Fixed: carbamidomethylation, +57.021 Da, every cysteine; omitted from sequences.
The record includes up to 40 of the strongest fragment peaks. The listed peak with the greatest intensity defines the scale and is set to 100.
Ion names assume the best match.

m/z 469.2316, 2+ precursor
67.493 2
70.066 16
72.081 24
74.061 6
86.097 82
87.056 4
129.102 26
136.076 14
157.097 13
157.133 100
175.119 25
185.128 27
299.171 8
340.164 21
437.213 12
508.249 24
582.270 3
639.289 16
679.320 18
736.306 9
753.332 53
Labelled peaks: 175.119 y1 +R, 437.213 y3 +FD, 508.249 y4 +A, 639.289 y5 +M, 753.332 y6 +N, 185.128 b2 +AI, 299.171 b3 +N, 736.306 y6-NH3, 157.133 a2, 86.097 Imm-L/I, 87.056 Imm-N
Putative peptide: AINMAFDR
Assignment confidence: fair, 75%
Competing matches: ALNMAFDR [speculative, 25%]
Measured neutral mass: 936.449 Da

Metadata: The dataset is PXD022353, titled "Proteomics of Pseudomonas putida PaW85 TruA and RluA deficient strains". The sample comes from Pseudomonas putida KT2440. Experimental condition: strain: PaW85 (KT2440 isogenic); material: whole cells; genotype: wild type; medium: M9 glucose + casamino acids; time: mid-log phase. The protein sample was treated with trypsin for digestion. Measured on LTQ Orbitrap XL.